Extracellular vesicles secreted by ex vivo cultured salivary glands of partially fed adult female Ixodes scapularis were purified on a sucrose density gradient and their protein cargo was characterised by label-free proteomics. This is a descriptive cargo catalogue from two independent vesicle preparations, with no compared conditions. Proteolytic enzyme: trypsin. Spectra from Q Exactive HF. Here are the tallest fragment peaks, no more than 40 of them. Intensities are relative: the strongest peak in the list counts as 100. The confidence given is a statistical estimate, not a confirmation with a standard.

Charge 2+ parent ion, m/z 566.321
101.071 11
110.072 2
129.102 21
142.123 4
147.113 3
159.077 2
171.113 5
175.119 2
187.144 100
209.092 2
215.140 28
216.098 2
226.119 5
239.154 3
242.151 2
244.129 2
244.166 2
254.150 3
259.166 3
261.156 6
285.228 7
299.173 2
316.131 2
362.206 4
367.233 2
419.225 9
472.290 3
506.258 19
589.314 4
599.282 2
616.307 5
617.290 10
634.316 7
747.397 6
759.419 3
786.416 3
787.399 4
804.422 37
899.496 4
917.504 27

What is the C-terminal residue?
Lysine [K].

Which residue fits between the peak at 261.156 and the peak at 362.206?
For a gap of 101.050, the match is threonine (T), with residue mass 101.048.

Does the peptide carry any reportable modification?
None to report.

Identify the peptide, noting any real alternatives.
TIIGLQSGTNK
Confidence: 99%

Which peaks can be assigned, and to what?
- 187.144: a2
- 804.422: y8
- 215.140: b2
- 917.504: y9
- 129.102: y1-H2O
- 506.258: y5
- 101.071: immonium Q
- 617.290: y6-NH3
- 419.225: y4
- 634.316: y6
- 261.156: y2
- 747.397: y7
- 171.113: int(IG)
- 616.307: y6-H2O
- 899.496: y9-H2O
- 362.206: y3
- 787.399: y8-NH3
- 147.113: y1
- 786.416: y8-H2O
- 367.233: b4-H2O
- 159.077: int(GT)
- 244.129: y2-NH3
- 242.151: int(LQ)
- 216.098: int(QS)
- 299.173: int(GLQ)

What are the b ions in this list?
b2.

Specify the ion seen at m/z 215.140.
The ion at m/z 215.140 is b2, corresponding to the first 2 residues (TI), charge 1+.

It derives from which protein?
Transgelin (A0A4D5RP58), residues 171 to 181 (shared; other genes: 1).

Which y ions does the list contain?
y1, y2, y3, y4, y5, y6, y7, y8 and y9.